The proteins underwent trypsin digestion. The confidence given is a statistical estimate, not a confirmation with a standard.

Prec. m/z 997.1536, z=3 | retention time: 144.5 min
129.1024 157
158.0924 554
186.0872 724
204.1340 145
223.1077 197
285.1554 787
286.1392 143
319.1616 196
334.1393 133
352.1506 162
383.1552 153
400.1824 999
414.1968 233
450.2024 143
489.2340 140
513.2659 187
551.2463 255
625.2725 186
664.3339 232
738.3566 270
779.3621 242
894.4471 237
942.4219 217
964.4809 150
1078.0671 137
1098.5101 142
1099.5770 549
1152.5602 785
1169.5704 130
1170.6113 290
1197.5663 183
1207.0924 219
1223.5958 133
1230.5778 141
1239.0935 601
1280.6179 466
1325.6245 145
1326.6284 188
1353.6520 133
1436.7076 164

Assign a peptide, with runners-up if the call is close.
NAVDIPGFDHALGVM[Oxidation]GVGAPLYDLTMDGK
Chance of being right: 0.99

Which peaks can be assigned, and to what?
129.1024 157 y1-H2O
158.0924 554 a2
186.0872 724 b2
204.1340 145 y2
223.1077 197 unknown
285.1554 787 b3
286.1392 143 int AVD
319.1616 196 y3
334.1393 133 unknown
352.1506 162 unknown
383.1552 153 b4-NH3
400.1824 999 b4
414.1968 233 unknown
450.2024 143 y4
489.2340 140 int PLYD
513.2659 187 b5
551.2463 255 y5
625.2725 186 int PGFDHA
664.3339 232 y6
738.3566 270 unknown
779.3621 242 y7
894.4471 237 unknown
942.4219 217 y8
964.4809 150 unknown
1078.0671 137 unknown
1098.5101 142 unknown
1099.5770 549 unknown
1152.5602 785 y10
1169.5704 130 unknown
1170.6113 290 unknown
1197.5663 183 unknown
1207.0924 219 y24-CH4SO++
1223.5958 133 y11
1230.5778 141 y24-NH3++
1239.0935 601 y24++
1280.6179 466 y12
1325.6245 145 unknown
1326.6284 188 unknown
1353.6520 133 unknown
1436.7076 164 y14